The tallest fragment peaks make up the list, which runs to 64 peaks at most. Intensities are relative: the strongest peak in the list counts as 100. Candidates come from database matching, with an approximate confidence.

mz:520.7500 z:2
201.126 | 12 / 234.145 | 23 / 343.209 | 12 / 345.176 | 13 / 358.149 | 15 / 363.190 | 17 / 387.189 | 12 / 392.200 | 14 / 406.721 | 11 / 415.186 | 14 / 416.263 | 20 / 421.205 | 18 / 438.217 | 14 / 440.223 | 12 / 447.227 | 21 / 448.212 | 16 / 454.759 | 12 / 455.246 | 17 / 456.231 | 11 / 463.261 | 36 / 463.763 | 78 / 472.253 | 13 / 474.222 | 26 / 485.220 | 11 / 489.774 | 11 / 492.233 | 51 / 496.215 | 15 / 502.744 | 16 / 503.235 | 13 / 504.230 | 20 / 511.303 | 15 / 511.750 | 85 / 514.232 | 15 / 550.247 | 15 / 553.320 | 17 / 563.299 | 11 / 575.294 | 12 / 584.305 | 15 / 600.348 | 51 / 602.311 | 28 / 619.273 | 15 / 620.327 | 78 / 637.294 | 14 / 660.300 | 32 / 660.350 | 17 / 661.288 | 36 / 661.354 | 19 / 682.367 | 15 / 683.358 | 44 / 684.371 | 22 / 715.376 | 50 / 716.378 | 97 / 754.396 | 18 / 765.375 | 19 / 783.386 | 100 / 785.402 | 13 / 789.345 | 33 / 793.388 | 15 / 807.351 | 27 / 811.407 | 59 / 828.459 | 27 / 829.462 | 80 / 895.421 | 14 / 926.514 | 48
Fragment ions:
mz,ion
783.386,y6+
511.750,precursor-H2O++
620.327,y5+
492.233,y4+
661.288,b5-NH3+
789.345,b6-H2O+
660.300,b5-H2O+
602.311,y5-H2O+
807.351,b6+
474.222,y4-H2O+
234.145,y2+
447.227,y7-H2O++
765.375,y6-H2O+
363.190,y3+
392.200,y6++
345.176,y3-H2O+
387.189,internal-KEE
456.231,y7++
Candidate peptides:
- EQYKEESK: 99%
Modified residues: none; Formula: C44H69N11O18; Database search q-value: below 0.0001; Species: Homo sapiens; Measured neutral mass: 1039.485 Da

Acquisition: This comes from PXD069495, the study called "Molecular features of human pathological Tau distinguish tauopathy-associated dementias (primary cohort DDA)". The specimen is from Homo sapiens. Sample conditions: material: cerebral cortex; clinical group: chronic traumatic encephalopathy; extract: sarkosyl-insoluble fraction. Protease for the digest: trypsin. MS instrument: timsTOF Pro.